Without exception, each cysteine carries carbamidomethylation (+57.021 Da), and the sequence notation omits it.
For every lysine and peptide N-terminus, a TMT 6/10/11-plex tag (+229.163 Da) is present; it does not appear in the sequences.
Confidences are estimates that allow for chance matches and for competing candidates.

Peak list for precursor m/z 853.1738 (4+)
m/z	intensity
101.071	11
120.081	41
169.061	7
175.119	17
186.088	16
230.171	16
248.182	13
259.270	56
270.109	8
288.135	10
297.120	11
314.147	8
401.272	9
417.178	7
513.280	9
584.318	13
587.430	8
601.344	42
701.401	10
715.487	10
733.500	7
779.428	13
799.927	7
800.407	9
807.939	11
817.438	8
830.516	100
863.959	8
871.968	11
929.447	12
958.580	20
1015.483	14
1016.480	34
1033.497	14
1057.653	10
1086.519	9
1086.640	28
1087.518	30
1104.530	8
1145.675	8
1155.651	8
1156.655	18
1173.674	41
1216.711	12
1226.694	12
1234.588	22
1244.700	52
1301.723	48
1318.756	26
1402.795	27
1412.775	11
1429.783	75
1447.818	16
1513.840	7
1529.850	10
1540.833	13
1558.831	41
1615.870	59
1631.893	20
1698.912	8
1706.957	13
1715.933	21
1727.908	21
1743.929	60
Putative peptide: no reliable match
Measured neutral mass: 3408.666 Da

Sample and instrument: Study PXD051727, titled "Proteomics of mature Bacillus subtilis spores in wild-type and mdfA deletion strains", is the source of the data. The sample was prepared from Bacillus subtilis PY79. Sample conditions: strain: PY79; material: mature spores; extract: high pH reversed-phase peptide fraction; fraction: 3. For digestion, trypsin was used. The spectra were recorded on Orbitrap Fusion.